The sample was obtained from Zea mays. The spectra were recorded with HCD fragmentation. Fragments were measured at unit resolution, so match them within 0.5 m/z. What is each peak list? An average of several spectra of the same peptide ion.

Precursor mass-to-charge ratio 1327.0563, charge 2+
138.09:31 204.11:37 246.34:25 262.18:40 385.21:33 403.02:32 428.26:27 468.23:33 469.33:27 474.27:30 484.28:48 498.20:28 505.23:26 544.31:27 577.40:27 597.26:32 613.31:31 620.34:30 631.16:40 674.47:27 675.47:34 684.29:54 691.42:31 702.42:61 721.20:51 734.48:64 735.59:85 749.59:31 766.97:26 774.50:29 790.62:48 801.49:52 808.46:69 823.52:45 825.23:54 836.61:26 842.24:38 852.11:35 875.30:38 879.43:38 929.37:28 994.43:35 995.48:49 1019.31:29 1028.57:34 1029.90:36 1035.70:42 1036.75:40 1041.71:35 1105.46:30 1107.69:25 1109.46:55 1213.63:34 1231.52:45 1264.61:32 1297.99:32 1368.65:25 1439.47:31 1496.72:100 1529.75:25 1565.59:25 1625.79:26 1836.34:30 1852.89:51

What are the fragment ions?
- 262.18: y2 +DK
- 505.23: y5 +GGE
- 620.34: y6 +D
- 808.46: y8 +ST
- 879.43: y9 +A
- 994.43: y10 +D
- 1109.46: y11 +D
- 1368.65: y13 +C(cam)V
- 1439.47: y14 +A
- 1496.72: y15 +G
- 1625.79: y16 +E
- 1852.89: y18 +NI
- 702.42: b7
- 801.49: b8 +V
- 1028.57: b10 +NI
- 385.21: b4-H2O
- 484.28: b5-H2O
- 613.31: b6-H2O
- 684.29: b7-H2O
- 246.34: a3
- 474.27: a5
- 674.47: a7

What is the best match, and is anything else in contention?
ADSEVEAVNIEGAC(cam)VDDASTDGGEDK
Conf.: 99%
Lower-ranked matches: none

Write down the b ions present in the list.
b7, b8 and b10.

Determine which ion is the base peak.
m/z 1496.72 corresponds to y15, i.e. the last 15 residues (GACVDDASTDGGEDK), charge 1+.

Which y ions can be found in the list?
y2, y5, y6, y8, y9, y10, y11, y13, y14, y15, y16 and y18.